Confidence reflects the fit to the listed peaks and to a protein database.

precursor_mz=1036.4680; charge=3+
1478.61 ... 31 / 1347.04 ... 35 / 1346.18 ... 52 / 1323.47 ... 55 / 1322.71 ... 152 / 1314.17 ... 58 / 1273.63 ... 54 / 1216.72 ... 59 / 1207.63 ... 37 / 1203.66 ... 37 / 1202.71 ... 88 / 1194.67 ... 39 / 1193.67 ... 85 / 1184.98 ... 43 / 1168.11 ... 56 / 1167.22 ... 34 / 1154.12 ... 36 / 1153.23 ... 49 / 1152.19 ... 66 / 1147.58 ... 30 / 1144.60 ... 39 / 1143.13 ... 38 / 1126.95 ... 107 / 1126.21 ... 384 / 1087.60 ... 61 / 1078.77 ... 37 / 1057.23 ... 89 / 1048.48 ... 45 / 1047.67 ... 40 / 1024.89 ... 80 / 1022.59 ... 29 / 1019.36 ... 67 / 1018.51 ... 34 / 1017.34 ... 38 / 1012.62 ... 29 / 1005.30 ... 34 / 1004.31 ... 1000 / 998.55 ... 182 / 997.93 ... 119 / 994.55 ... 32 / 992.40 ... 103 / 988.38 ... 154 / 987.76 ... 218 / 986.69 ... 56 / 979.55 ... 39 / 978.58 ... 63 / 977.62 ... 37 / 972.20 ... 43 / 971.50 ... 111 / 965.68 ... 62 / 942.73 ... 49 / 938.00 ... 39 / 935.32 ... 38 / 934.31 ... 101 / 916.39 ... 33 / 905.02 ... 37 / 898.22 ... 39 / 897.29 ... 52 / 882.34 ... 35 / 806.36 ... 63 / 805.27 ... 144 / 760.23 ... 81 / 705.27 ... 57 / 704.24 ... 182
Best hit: DTSLPKGDT[Phospho]PPPETITDTNLETPSDTER (tentative); else DTSLPKGDTPPPET[Phospho]ITDTNLETPSDTER (speculative); else DTSLPKGDTPPPETIT[Phospho]DTNLETPSDTER (speculative); else DTSLPKGDTPPPETITDT[Phospho]NLETPSDTER (speculative)
The site of the modification is ambiguous.
Measured neutral mass: 3106.382 Da
Fragment annotation (first sequence):
704.24,y6
805.27,y7
934.31,y8
1478.61,y13
1057.23,y19++
1147.58,y20++
1346.18,y24++
1087.60,b20++
1202.71,b22++
897.29,b9-H3PO4
994.55,b10-H3PO4
1193.67,b22-H2O++
1004.31,precursor-H3PO4+++
705.27,y6 13C
806.36,y7 13C
935.32,y8 13C

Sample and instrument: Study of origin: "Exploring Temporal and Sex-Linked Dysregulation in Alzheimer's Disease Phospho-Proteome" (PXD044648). Material from Mus musculus was analysed. Experimental condition: material: hippocampus; time: 9 months of age; extract: TiO2-enriched phosphopeptides. Protease for the digest: trypsin. Acquisition: CID on LTQ Orbitrap Elite. Fragments were measured at unit resolution, so match them within 0.5 m/z.